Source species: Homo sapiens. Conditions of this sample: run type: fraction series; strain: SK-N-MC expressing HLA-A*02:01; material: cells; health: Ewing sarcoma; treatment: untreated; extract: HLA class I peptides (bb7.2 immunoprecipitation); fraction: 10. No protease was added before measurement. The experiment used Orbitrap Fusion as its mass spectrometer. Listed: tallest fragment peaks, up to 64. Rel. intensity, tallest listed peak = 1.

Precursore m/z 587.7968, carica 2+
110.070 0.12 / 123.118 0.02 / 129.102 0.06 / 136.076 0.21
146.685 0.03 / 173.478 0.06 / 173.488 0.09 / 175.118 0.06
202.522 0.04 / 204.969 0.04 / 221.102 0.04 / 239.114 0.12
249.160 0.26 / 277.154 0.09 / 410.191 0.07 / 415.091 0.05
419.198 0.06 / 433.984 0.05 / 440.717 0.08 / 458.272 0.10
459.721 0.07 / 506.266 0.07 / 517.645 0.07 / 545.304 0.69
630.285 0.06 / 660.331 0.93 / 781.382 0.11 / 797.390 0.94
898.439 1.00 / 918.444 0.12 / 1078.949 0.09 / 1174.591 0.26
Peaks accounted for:
* 175.12 = y1
* 458.27 = y4
* 545.30 = y5
* 660.33 = y6
* 797.39 = y7
* 898.44 = y8
* 506.27 = y9^2+
* 277.15 = b2
* 630.29 = b5
* 440.72 = y8-H2O^2+
* 249.16 = a2
* 1174.59 = parent
* 221.10 = int TH-H2O
* 239.11 = int TH
* 110.07 = immonium H
* 136.08 = immonium Y
What it could be:
1. YLTHDSPSVR	99%
Mods: none | Chemical formula: C51H79N15O17 | Calculated monoisotopic mass: 1173.5778 Da | Precursor mass error: +1.0 ppm | Cleavages seen: 7 of 9 | From protein: U1 small nuclear ribonucleoprotein C (SNRPC, P09234) | Protein positions: 12-21 | Organism: Homo sapiens | Neutral mass: 1173.579 Da | Order taken from the database: P7-V9